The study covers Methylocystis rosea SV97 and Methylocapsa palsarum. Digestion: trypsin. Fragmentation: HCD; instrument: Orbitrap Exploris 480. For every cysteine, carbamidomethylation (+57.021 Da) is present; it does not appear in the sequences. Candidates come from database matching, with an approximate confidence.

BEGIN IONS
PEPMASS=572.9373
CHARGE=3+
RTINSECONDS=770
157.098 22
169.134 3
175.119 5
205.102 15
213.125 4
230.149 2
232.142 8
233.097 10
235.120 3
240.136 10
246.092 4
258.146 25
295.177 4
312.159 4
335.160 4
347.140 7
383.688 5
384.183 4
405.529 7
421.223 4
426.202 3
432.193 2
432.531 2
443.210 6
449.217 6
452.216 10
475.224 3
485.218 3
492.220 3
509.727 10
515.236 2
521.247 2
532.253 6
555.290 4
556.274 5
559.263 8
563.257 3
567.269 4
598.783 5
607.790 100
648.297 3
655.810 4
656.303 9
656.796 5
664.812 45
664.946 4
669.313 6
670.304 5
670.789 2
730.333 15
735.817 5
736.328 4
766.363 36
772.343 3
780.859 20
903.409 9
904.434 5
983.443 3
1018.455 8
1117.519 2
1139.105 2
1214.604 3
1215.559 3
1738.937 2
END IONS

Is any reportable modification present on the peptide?
No modification to report.

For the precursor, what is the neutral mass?
Applying (m/z − 1.00728) × 3 yields 1715.790 Da.

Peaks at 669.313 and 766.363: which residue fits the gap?
The difference is 97.050, which corresponds to proline (P), residue mass 97.053.

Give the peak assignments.
175.119,y1 +R
232.142,y2 +G
475.224,y5 +GGE
532.253,y6 +G
669.313,y7 +H
335.160,y7++
766.363,y8 +P
383.688,y8++
452.216,y9++ +H
1018.455,y10 +D
509.727,y10++
1117.519,y11 +V
559.263,y11++
607.790,y12++ +P
664.812,y13++ +N
730.333,y14++ +M
780.859,y15++ +T
157.098,b2 +GV
258.146,b3 +T
443.210,y9-H2O++
598.783,y12-H2O++
655.810,y13-H2O++
656.303,y13-NH3++
772.343,y15-NH3++
240.136,b3-H2O
485.218,b5-H2O
670.304,b14-NH3++
230.149,a3
567.269,precursor-NH3+++
205.102,int(TM-CO)
233.097,int(TM)
235.120,int(HP)
246.092,int(MN)
312.159,int(PVD)
347.140,int(TMN)
426.202,int(NPVD)
449.217,int(PVDH)

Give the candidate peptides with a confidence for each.
GVTMNPVDHPHGGGEGR
Posterior probability: 99%
Close rivals: -

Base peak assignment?
Ion: y12++. m/z: 607.790. Corresponds to the last 12 residues (PVDHPHGGGEGR), charge 2+.